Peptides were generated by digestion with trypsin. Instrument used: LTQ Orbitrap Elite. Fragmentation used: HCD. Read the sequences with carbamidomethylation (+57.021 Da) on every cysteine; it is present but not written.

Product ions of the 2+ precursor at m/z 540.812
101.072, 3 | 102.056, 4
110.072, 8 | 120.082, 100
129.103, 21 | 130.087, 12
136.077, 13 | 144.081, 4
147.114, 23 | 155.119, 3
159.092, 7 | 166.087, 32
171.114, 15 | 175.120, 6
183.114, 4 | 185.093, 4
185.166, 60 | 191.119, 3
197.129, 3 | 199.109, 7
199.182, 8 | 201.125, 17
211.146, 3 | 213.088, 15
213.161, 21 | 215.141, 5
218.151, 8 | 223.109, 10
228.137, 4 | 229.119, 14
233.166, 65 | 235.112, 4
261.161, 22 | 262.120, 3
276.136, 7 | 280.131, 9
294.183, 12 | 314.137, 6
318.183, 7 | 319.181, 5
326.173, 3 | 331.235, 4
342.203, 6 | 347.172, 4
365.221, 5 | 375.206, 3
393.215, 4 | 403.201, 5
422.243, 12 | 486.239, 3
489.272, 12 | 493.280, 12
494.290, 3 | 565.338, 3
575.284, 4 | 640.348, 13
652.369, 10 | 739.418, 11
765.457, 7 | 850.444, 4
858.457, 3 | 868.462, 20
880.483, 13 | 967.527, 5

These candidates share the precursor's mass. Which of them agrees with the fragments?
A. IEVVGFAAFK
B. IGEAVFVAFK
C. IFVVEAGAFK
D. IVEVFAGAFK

IVEVFAGAFK, labeled D.

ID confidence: very strong, 99%
Ion assignments:
m/z 147.114: y1
m/z 294.183: y2
m/z 365.221: y3
m/z 422.243: y4
m/z 493.280: y5
m/z 640.348: y6
m/z 739.418: y7
m/z 868.462: y8
m/z 967.527: y9
m/z 213.161: b2
m/z 342.203: b3
m/z 129.103: y1-H2O
m/z 130.087: y1-NH3
m/z 850.444: y8-H2O
m/z 185.166: a2
m/z 201.125: VE-CO internal
m/z 229.119: VE internal
m/z 276.136: FAG internal
m/z 318.183: VFA internal
m/z 347.172: FAGA internal
m/z 375.206: VFAG internal
m/z 102.056: Imm-E
m/z 120.082: Imm-F
Another precursor seems to contribute: TPDLSSFLAK (2+, m/z 539.80): b2 199.109, y2 218.151, b3 314.137, y3 331.235, y5 565.338, y6 652.369, y7 765.457, y8 880.483